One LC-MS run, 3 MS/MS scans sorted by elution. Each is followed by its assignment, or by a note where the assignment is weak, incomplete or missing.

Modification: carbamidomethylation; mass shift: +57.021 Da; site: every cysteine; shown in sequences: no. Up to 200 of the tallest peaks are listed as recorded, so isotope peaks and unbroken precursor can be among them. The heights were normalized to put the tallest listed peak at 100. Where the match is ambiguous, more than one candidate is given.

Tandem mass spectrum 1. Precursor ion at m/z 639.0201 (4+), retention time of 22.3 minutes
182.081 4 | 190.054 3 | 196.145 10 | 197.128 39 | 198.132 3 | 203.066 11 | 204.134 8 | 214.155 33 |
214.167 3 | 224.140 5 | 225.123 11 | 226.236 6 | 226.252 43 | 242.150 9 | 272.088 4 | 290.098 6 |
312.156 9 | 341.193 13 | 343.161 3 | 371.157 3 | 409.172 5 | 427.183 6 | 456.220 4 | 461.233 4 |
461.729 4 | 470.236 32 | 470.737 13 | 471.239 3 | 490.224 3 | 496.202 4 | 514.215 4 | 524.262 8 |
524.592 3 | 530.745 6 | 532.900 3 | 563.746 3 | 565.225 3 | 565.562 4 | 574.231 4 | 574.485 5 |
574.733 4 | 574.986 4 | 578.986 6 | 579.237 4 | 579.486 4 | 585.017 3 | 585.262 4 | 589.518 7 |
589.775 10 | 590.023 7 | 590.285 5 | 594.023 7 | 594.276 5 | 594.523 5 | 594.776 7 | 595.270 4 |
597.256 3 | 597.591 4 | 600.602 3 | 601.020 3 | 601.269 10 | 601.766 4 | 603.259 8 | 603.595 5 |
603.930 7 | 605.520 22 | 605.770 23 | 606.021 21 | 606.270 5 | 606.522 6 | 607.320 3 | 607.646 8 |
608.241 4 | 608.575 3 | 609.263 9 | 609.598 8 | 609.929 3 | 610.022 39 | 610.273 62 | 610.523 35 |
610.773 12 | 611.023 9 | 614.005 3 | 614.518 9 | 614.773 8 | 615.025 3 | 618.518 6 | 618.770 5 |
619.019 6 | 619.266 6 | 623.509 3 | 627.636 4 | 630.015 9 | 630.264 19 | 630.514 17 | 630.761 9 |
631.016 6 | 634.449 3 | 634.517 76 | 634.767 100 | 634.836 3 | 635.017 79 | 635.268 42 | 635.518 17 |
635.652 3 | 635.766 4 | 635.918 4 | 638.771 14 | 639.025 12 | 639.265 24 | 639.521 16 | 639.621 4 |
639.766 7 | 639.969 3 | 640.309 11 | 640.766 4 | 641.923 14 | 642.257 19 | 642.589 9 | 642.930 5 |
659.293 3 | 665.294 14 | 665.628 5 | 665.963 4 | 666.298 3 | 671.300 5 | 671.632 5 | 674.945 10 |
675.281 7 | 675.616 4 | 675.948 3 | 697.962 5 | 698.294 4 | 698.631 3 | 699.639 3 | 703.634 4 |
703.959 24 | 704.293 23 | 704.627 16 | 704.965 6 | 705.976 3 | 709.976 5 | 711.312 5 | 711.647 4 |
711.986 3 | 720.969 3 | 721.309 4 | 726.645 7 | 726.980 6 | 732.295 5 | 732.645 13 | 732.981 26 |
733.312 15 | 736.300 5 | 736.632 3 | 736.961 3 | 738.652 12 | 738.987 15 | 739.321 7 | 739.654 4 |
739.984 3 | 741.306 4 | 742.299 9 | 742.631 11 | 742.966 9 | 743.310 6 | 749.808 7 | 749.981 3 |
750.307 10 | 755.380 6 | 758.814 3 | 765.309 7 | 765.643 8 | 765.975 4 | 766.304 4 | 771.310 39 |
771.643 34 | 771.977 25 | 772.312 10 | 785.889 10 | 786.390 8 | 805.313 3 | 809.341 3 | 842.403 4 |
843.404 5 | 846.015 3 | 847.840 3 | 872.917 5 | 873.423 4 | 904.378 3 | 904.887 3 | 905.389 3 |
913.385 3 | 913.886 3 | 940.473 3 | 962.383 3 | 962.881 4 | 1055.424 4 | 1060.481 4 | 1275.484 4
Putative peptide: QISDSVT(ph)EHM(ox)ESSSPSGNKDHGK (confidence 0.45) / QISDSVTEHM(ox)ESSS(ph)PSGNKDHGK (confidence 0.20) / QISDSVTEHM(ox)ES(ph)SSPSGNKDHGK (confidence 0.15) / QISDSVTEHM(ox)ESS(ph)SPSGNKDHGK (confidence 0.10)
Too few site-determining ions to place the modification firmly.
Fragment assignments (best match): y_2+ at 204.134 | a_2+ at 214.155 | b_2-H2O+ at 224.140 | b_2-NH3+ at 225.123 | b_2+ at 242.150 | int(SDS-H2O) at 272.088 | int(SDS) at 290.098 | b_3-NH3+ at 312.156 | y_3+ at 341.193 | b_4-NH3+ at 427.183 | y_4+ at 456.220 | y_9-H2O++ at 461.233 | y_9++ at 470.236 | y_9++ isotope at 470.737 | y_9++ 2nd isotope at 471.239 | b_9-H3PO4++ at 490.224 | b_5-NH3+ at 514.215 | b_10-H3PO4++ at 563.746 | precursor-H2O++++ at 634.517 | precursor-NH3++++ at 634.767 | precursor-NH3++++ isotope at 635.017 | precursor-NH3++++ 2nd isotope at 635.268 | precursor-NH3++++ 3rd isotope at 635.518 | y_17+++ at 641.923 | y_17+++ isotope at 642.257 | y_17+++ 2nd isotope at 642.589 | y_18+++ at 674.945 | y_18+++ isotope at 675.281 | y_18+++ 2nd isotope at 675.616 | y_18+++ 3rd isotope at 675.948 | y_19+++ at 703.959 | y_19+++ isotope at 704.293 | y_19+++ 2nd isotope at 704.627 | y_19+++ 3rd isotope at 704.965 | y_20+++ at 742.299 | y_20+++ isotope at 742.631 | y_20+++ 2nd isotope at 742.966 | y_7+ at 755.380 | b_14-H3PO4++ at 758.814 | y_21+++ at 771.310 | y_21+++ isotope at 771.643 | y_21+++ 2nd isotope at 771.977 | y_21+++ 3rd isotope at 772.312 | y_17-H3PO4++ at 913.385 | y_17-H3PO4++ isotope at 913.886 | y_17++ at 962.383 | y_17++ isotope at 962.881 | y_19++ at 1055.424

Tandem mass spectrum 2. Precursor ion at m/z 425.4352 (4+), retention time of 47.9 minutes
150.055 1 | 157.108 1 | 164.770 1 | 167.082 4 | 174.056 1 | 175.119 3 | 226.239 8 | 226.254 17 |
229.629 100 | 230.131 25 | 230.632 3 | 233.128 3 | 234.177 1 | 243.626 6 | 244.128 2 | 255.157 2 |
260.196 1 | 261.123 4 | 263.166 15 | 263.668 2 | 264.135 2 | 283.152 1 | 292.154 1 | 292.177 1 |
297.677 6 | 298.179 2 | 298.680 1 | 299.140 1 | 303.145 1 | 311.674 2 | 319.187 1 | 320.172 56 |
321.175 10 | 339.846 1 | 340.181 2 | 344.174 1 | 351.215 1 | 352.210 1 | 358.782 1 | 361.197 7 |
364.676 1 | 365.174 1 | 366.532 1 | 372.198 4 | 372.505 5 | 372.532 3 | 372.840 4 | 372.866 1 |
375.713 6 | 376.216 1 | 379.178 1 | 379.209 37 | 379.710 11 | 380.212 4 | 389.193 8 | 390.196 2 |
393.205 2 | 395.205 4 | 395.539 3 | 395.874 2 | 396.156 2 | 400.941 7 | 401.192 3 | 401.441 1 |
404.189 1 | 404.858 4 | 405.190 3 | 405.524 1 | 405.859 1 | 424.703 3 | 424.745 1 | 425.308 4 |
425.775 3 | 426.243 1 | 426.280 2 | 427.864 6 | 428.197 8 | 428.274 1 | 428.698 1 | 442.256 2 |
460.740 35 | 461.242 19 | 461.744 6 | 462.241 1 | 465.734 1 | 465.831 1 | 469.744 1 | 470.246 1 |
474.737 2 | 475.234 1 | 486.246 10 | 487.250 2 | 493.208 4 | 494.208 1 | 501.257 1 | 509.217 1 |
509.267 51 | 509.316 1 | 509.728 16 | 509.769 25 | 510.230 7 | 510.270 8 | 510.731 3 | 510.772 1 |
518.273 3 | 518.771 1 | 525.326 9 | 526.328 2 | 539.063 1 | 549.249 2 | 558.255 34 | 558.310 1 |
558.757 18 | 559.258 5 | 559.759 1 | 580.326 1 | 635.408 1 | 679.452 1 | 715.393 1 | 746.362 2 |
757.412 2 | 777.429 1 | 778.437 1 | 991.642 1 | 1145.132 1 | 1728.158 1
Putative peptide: RYS(ph)PPYYS(ph)PPRR (confidence 0.99)
Calculated monoisotopic mass: 1697.7117 Da; Precursor error: +0.0 ppm; Intensity explained: 64%; Stretches of unproven order: R1-Y2, Y7-S8, P10-R11
Fragment assignments: y_1-H2O+ at 157.108 | y_1+ at 175.119 | int(PY-CO) at 233.128 | b_4-H3PO4++ at 243.626 | b_4-H3PO4++ isotope at 244.128 | int(PY) at 261.123 | y_4++ at 263.166 | y_4++ isotope at 263.668 | b_5-H3PO4++ at 292.154 | a_2+ at 292.177 | y_5-H3PO4++ at 297.677 | y_5-H3PO4++ isotope at 298.179 | y_5-H3PO4++ 2nd isotope at 298.680 | b_2-NH3+ at 303.145 | b_2+ at 320.172 | b_2+ isotope at 321.175 | int(PPR) at 351.215 | y_8+++ at 372.505 | y_8+++ isotope at 372.840 | y_6-H3PO4++ at 379.209 | y_6-H3PO4++ isotope at 379.710 | y_6-H3PO4++ 2nd isotope at 380.212 | b_3-H3PO4+ at 389.193 | b_3-H3PO4+ isotope at 390.196 | precursor-H3PO4++++ at 400.941 | precursor-H3PO4++++ isotope at 401.192 | precursor-H3PO4++++ 2nd isotope at 401.441 | y_9+++ at 404.858 | y_9+++ isotope at 405.190 | y_9+++ 2nd isotope at 405.524 | y_9+++ 3rd isotope at 405.859 | y_6++ at 428.197 | y_3+ at 428.274 | y_6++ isotope at 428.698 | y_7-H3PO4++ at 460.740 | y_7-H3PO4++ isotope at 461.242 | y_7-H3PO4++ 2nd isotope at 461.744 | b_4-H3PO4+ at 486.246 | b_4-H3PO4+ isotope at 487.250 | y_8-H3PO4++ at 509.267 | y_7++ at 509.728 | y_8-H3PO4++ isotope at 509.769 | y_7++ isotope at 510.230 | y_8-H3PO4++ 2nd isotope at 510.270 | y_7++ 2nd isotope at 510.731 | y_8-H3PO4++ 3rd isotope at 510.772 | y_4+ at 525.326 | y_4+ isotope at 526.328 | y_8-H2O++ at 549.249 | y_8++ at 558.255 | y_8++ isotope at 558.757 | y_8++ 2nd isotope at 559.258 | y_8++ 3rd isotope at 559.759 | b_6-H3PO4+ at 746.362 | y_6-H3PO4+ at 757.412

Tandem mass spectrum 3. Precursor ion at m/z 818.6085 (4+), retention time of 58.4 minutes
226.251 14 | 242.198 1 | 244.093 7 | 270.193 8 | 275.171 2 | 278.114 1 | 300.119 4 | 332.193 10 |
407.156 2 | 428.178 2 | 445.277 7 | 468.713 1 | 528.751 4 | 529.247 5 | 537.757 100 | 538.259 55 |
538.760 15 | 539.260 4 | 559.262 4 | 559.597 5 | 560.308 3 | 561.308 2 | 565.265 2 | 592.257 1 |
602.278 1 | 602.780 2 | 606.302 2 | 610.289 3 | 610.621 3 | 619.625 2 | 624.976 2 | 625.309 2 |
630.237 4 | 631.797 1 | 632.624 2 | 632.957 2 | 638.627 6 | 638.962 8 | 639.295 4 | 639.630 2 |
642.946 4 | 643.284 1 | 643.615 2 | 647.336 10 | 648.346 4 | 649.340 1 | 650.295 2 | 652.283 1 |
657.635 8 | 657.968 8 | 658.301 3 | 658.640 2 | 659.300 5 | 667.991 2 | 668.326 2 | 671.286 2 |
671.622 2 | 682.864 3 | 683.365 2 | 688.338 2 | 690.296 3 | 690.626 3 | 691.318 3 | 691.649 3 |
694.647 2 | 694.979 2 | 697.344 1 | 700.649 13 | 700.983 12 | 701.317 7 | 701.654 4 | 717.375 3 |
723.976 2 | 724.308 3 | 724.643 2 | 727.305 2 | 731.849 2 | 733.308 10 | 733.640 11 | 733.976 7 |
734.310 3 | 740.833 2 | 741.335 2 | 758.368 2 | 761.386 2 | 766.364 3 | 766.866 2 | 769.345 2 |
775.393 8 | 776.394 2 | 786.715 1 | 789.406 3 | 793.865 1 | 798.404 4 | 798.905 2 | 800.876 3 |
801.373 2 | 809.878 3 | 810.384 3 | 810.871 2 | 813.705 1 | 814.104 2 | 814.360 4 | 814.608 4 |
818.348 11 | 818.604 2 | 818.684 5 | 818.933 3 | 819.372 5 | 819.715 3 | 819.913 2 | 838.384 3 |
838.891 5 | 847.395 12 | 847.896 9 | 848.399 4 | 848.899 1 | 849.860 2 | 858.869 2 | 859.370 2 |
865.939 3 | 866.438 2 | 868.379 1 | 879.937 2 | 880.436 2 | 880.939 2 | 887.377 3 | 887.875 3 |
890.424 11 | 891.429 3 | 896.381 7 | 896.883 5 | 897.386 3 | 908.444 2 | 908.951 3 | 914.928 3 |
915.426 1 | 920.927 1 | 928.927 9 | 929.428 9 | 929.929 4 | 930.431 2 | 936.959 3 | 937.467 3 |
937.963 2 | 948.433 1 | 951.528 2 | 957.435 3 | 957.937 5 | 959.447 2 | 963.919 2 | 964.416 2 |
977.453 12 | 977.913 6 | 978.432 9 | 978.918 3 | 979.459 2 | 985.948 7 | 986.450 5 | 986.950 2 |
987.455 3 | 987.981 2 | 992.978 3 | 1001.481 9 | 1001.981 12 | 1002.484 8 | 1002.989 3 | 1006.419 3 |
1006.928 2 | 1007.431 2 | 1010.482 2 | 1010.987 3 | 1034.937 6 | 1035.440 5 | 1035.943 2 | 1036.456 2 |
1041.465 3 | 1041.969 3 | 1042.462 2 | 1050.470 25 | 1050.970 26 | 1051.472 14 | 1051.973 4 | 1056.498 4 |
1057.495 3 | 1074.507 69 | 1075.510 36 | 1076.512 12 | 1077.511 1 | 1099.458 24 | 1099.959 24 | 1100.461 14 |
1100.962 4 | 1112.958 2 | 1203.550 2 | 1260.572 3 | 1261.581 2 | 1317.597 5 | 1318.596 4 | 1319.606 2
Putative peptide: RLPS(ph)QHHLS(ph)GSLSSSGYGGEPSDQSDIGGAK (confidence 0.45) / RLPS(ph)QHHLSGS(ph)LSSSGYGGEPSDQSDIGGAK (confidence 0.35) / RLPSQHHLS(ph)GS(ph)LSSSGYGGEPSDQSDIGGAK (confidence 0.05) / RLPS(ph)QHHLSGSLS(ph)SSGYGGEPSDQSDIGGAK (confidence 0.05)
Too few site-determining ions to place the modification firmly.
Fragment assignments (best match): a_2+ at 242.198 | int(DQ) at 244.093 | b_2+ at 270.193 | y_3+ at 275.171 | int(GYG) at 278.114 | int(PSD) at 300.119 | y_4+ at 332.193 | int(YGGE) at 407.156 | int(PSDQ) at 428.178 | y_5+ at 445.277 | b_7++ at 468.713 | y_11-H2O++ at 528.751 | y_11-NH3++ at 529.247 | y_11++ at 537.757 | y_11++ isotope at 538.259 | y_11++ 2nd isotope at 538.760 | y_11++ 3rd isotope at 539.260 | y_6+ at 560.308 | y_6+ isotope at 561.308 | y_12++ at 602.278 | y_12++ isotope at 602.780 | int(PSDQSD) at 630.237 | b_11-H3PO4++ at 631.797 | y_7+ at 647.336 | y_7+ isotope at 648.346 | y_14-H2O++ at 650.295 | b_17+++ at 652.283 | y_14++ at 659.300 | b_18+++ at 671.286 | b_18+++ isotope at 671.622 | b_12-H3PO4++ at 688.338 | b_19+++ at 690.296 | b_19+++ isotope at 690.626 | b_13-H3PO4++ at 731.849 | b_20+++ at 733.308 | b_20+++ isotope at 733.640 | b_20+++ 2nd isotope at 733.976 | b_20+++ 3rd isotope at 734.310 | y_15++ at 740.833 | y_15++ isotope at 741.335 | y_8-NH3+ at 758.368 | y_16++ at 769.345 | y_8+ at 775.393 | y_8+ isotope at 776.394 | precursor-H2O++++ at 814.104 | precursor-H2O++++ isotope at 814.360 | precursor-H2O++++ 2nd isotope at 814.608 | precursor++++ at 818.604 | b_16-H3PO4++ at 847.395 | b_16-H3PO4++ isotope at 847.896 | b_16-H3PO4++ 2nd isotope at 848.399 | b_16-H3PO4++ 3rd isotope at 848.899 | b_15-H2O++ at 858.869 | b_15-H2O++ isotope at 859.370 | b_16-H2O++ at 887.377 | b_16-H2O++ isotope at 887.875 | y_9+ at 890.424 | y_9+ isotope at 891.429 | b_16++ at 896.381 | b_16++ isotope at 896.883 | b_16++ 2nd isotope at 897.386 | b_17-H3PO4++ at 928.927 | b_17-H3PO4++ isotope at 929.428 | b_17-H3PO4++ 2nd isotope at 929.929 | b_17-H3PO4++ 3rd isotope at 930.431 | b_8-H3PO4+ at 951.528 | b_18-H3PO4++ at 957.435 | b_18-H3PO4++ isotope at 957.937 | y_10-H2O+ at 959.447 | y_10+ at 977.453 | b_17++ at 977.913 | b_19-H3PO4++ at 985.948 | b_19-H3PO4++ isotope at 986.450 | b_19-H3PO4++ 2nd isotope at 986.950 | b_19-H3PO4++ 3rd isotope at 987.455 | b_18++ at 1006.419 | b_18++ isotope at 1006.928 | b_18++ 2nd isotope at 1007.431 | b_19++ at 1034.937 | b_19++ isotope at 1035.440 | b_19++ 2nd isotope at 1035.943 | b_20-H3PO4++ at 1050.470 | b_20-H3PO4++ isotope at 1050.970 | b_20-H3PO4++ 2nd isotope at 1051.472 | b_20-H3PO4++ 3rd isotope at 1051.973 | y_11-H2O+ at 1056.498 | y_11-H2O+ isotope at 1057.495 | y_11+ at 1074.507 | y_11+ isotope at 1075.510 | y_11+ 2nd isotope at 1076.512 | y_11+ 3rd isotope at 1077.511 | b_20++ at 1099.458 | b_20++ isotope at 1099.959 | b_20++ 2nd isotope at 1100.461 | b_20++ 3rd isotope at 1100.962 | y_12+ at 1203.550 | y_13+ at 1260.572 | y_13+ isotope at 1261.581 | y_14+ at 1317.597 | y_14+ isotope at 1318.596 | y_14+ 2nd isotope at 1319.606

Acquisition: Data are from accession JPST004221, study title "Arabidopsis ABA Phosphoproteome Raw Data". The origin of the sample is Arabidopsis thaliana. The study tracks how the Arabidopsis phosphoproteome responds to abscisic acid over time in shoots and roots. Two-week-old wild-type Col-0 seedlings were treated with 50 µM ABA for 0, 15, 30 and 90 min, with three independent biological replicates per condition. The sample: strain: Col-0; genotype: wild type; material: shoot; treatment: abscisic acid (ABA); dose: 50 µM; time: 90 min; extract: phosphopeptide enrichment (HAMMOC). Digestion was done with trypsin. Peptides were fragmented with HCD and the spectra were recorded on Q Exactive.